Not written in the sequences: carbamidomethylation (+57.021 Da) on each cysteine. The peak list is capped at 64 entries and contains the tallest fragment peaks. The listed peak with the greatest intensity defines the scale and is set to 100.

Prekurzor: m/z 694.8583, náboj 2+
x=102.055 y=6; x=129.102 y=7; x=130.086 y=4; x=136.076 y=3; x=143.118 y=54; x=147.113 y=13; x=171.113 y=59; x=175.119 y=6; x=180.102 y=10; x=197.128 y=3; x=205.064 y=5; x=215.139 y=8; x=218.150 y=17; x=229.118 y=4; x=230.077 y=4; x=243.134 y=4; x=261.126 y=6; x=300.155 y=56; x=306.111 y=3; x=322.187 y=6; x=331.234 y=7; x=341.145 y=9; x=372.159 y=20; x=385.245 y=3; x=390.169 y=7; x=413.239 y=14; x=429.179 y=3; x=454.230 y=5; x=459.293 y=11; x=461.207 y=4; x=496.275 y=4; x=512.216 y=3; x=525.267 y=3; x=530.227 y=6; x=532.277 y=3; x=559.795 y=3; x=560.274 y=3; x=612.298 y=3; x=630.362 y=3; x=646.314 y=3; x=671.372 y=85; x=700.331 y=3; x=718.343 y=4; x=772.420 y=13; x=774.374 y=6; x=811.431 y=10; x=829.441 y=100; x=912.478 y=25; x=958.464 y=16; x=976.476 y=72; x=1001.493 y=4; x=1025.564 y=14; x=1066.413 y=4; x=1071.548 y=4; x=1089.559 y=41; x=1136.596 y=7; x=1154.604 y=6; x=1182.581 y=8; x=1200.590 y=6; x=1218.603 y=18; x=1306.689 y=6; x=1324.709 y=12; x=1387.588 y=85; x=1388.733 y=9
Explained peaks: [(102.055, "imm(E)"), (129.102, "y1-H2O"), (130.086, "y1-NH3"), (143.118, "a2"), (147.113, "y1"), (171.113, "b2"), (205.064, "M[Oxidation]G internal"), (215.139, "EL-CO internal"), (218.150, "y2"), (229.118, "VE internal"), (243.134, "EL internal"), (261.126, "LM[Oxidation] internal"), (300.155, "b3"), (306.111, "M[Oxidation]GT internal"), (331.234, "y3"), (341.145, "PDQ internal"), (372.159, "ELM[Oxidation]-H2O internal"), (385.245, "a4"), (390.169, "ELM[Oxidation] internal"), (413.239, "b4"), (454.230, "PDQI internal"), (459.293, "y4"), (496.275, "b5-CH4SO"), (525.267, "PDQIA internal"), (532.277, "a5"), (560.274, "b5"), (671.372, "y6"), (700.331, "b7-H2O"), (718.343, "b7"), (772.420, "y7"), (811.431, "y8-H2O"), (829.441, "y8"), (912.478, "y9-CH4SO"), (958.464, "y9-H2O"), (976.476, "y9"), (1025.564, "y10-CH4SO"), (1071.548, "y10-H2O"), (1089.559, "y10"), (1154.604, "y11-CH4SO"), (1200.590, "y11-H2O"), (1218.603, "y11")]
Likeliest peptide: AVELM[Oxidation]GTPDQIAK
Probability correct: 99%
Modifications: oxidation on M5; Formula: C59H101N15O21S; Monoisotopic mass: 1387.7017 Da; Mass error: +0.2 ppm; Intensity explained: 79%; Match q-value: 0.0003; Precursor neutral mass: 1387.702 Da

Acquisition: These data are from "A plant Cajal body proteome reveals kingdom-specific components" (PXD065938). The sample derives from Nicotiana benthamiana. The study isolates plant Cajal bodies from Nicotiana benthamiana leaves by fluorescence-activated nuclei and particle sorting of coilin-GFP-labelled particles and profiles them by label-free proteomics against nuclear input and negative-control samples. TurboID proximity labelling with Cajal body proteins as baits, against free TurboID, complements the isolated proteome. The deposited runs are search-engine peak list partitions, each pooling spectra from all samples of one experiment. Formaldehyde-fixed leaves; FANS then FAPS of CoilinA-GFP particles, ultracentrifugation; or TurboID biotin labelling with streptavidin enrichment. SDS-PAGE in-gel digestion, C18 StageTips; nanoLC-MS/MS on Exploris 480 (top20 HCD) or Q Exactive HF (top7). Conditions of this sample: material: leaf nuclear fractions and isolated Cajal bodies; extract: fluorescence-activated sorted nuclei and particles, crosslink reversed; method: label-free, Orbitrap Exploris 480, top20 HCD; pooled peak list. Proteolysis: trypsin. Fragment m/z values are singly charged equivalents where a charge could be assigned, and as recorded otherwise.